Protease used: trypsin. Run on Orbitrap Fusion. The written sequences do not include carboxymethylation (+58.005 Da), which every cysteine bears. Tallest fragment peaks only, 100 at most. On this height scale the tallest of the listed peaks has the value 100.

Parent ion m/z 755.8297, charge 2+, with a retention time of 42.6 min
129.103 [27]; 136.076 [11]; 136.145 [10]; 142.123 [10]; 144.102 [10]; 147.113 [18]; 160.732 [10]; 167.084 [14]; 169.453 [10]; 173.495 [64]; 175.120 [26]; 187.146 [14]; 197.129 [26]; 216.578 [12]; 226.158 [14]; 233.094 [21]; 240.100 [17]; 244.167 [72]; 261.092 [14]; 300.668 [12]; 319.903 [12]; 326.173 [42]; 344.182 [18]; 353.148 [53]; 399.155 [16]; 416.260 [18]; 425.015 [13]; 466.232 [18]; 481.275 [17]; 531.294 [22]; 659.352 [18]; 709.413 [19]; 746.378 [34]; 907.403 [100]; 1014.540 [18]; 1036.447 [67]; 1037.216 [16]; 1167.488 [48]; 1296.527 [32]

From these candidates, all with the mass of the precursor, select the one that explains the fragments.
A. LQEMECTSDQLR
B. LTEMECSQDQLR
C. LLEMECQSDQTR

Answer: B, LTEMECSQDQLR. Matches among the b and y ions: 3 for A, 10 for B and 1 for C.

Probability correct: 0.99
Matched peaks:
175.120 y(1)
416.260 y(3)
531.294 y(4)
659.352 y(5)
746.378 y(6)
907.403 y(7)
1036.447 y(8)
1167.488 y(9)
1296.527 y(10)
344.182 b(3)
197.129 b(2)-H2O
326.173 b(3)-H2O
187.146 a(2)
261.092 int. EM